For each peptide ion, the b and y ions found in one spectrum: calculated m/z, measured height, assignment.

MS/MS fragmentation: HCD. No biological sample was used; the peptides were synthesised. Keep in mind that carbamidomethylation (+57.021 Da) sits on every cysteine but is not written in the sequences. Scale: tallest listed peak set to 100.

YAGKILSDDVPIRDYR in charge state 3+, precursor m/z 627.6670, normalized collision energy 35
175.119 8 y1
235.108 10 b2
292.129 3 b3
305.159 1 y4^2
338.182 100 y2
410.227 5 y6^2
420.224 4 b4
453.209 1 y3
459.761 37 y7^2
517.275 10 y8^2
533.308 7 b5
574.788 2 y9^2
609.310 1 y4
618.304 11 y10^2
646.392 2 b6
674.846 25 y11^2
722.394 1 y5
731.388 22 y12^2
733.424 1 b7
772.409 1 b14^2
795.436 2 y13^2
819.447 2 y6
823.947 10 y14^2
848.451 1 b8
859.465 3 y15^2
918.516 1 y7
963.478 1 b9
1033.542 1 y8
1062.547 1 b10
1148.569 1 y9
1235.601 1 y10
1348.686 1 y11

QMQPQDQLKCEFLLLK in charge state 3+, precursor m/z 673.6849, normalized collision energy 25
147.113 3 y1
260.106 6 b2
260.197 2 y2
373.281 1 y3
388.165 5 b3
461.757 1 y7^2
525.804 2 y8^2
582.346 1 y9^2
633.433 1 y5
646.376 3 y10^2
703.889 5 y11^2
762.476 1 y6
767.919 3 y12^2
816.445 100 y13^2
880.474 12 y14^2
922.507 3 y7
945.994 2 y15^2
1050.602 1 y8

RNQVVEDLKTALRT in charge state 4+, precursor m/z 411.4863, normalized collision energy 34
120.066 1 y1
136.079 1 b2^2
200.109 12 b3^2
249.643 1 b4^2
271.151 30 b2
276.167 4 y2
345.219 10 y6^2
389.251 7 y3
399.210 100 b3
401.761 9 y7^2
458.265 1 y12^3
459.274 10 y8^2
460.288 29 y4
498.278 24 b4
523.796 18 y9^2
561.336 70 y5
573.330 20 y10^2
597.347 2 b5
622.864 1 y11^2
689.430 29 y6
802.515 9 y7
917.541 12 y8
1046.584 3 y9

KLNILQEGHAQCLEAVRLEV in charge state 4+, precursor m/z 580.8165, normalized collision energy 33
118.086 25 y1
242.186 5 b2
247.129 1 y2
291.702 4 b5^2
343.713 2 y6^2
355.732 4 b6^2
356.229 6 b3
360.213 2 y3
411.563 2 b11^3
420.253 1 b7^2
464.777 1 y8^2
464.907 4 b12^3
469.313 30 b4
516.314 22 y4
517.293 17 b9^2
544.792 2 y9^2
552.812 16 b10^2
582.397 12 b5
615.382 38 y5
616.841 80 b11^2
654.351 7 b17^3
686.420 100 y6
692.046 3 b18^3
696.856 80 b12^2
710.456 3 b6
731.388 1 y19^3
735.060 13 b19^3
741.380 2 y13^2
753.398 15 b13^2
815.462 66 y7
817.920 10 b14^2
839.499 2 b7
853.438 3 b15^2
928.546 3 y8
1033.579 3 b9
1104.616 3 b10
1232.675 1 b11

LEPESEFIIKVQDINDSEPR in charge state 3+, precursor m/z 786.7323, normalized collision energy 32
175.119 25 y1
243.134 30 b2
272.172 100 y2
401.214 10 y3
488.246 60 y4
556.261 3 b5
603.273 19 y5
650.828 34 y11^2
685.304 4 b6
707.370 15 y12^2
707.385 15 b12^2
717.316 50 y6
830.400 39 y7
945.427 46 y8
1044.013 4 b18^2
1058.531 19 y18^2
1073.486 56 y9
1123.053 9 y19^2
1172.554 56 y10
1300.649 36 y11
1413.733 12 y12
1413.762 12 b12

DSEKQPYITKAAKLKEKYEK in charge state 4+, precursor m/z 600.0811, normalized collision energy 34
147.113 100 y1
203.066 18 b2
276.155 15 y2
343.161 14 b6^2
439.219 17 y3
460.204 14 b4
479.621 5 y12^3
533.319 7 y8^2
567.314 18 y4
568.837 7 y9^2
588.262 61 b5
604.021 12 y15^3
604.356 47 y10^2
668.403 33 y11^2
685.315 12 b6
696.356 30 y5
718.927 53 y12^2
775.469 27 y13^2
824.451 16 y6
848.378 16 b7
905.527 12 y15^2
937.535 15 y7
1207.704 6 y10